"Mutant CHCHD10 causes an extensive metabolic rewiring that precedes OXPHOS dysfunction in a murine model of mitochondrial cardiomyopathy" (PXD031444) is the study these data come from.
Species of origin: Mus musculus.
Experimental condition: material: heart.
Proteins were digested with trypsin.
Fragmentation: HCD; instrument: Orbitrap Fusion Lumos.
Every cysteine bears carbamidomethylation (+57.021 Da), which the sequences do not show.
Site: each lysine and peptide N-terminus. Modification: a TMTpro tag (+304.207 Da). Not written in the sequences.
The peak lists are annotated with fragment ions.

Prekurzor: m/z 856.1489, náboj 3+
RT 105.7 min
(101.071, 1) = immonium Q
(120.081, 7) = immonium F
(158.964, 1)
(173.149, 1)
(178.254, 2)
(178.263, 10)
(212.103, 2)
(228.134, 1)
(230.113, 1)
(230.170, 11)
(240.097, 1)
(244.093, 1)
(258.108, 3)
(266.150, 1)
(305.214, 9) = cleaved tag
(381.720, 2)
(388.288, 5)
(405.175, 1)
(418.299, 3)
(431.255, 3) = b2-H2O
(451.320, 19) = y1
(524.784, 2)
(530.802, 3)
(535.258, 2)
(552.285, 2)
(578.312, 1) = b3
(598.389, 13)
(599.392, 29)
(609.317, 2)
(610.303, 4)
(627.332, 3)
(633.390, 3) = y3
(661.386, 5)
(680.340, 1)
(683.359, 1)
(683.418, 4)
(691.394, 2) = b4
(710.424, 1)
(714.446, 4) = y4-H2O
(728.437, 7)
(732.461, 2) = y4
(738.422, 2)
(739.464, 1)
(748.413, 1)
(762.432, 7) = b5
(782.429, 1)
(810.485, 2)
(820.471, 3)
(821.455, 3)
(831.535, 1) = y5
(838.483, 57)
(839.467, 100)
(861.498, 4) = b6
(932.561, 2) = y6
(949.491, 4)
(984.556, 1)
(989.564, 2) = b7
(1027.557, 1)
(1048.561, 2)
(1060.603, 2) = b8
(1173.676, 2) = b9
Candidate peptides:
1. SGELAVQALDQFATVVE(-h2o)AK (0.85)
2. none of these (0.15)
Modified residues: dehydration on E17 | Formula: C103[13C]14H190N24[15N]4O35 | Cleavages seen: 12 of 18 | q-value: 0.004 | Taxon: Mus musculus | Stretches of unproven order: S1-E3, D10-A13, E17-A18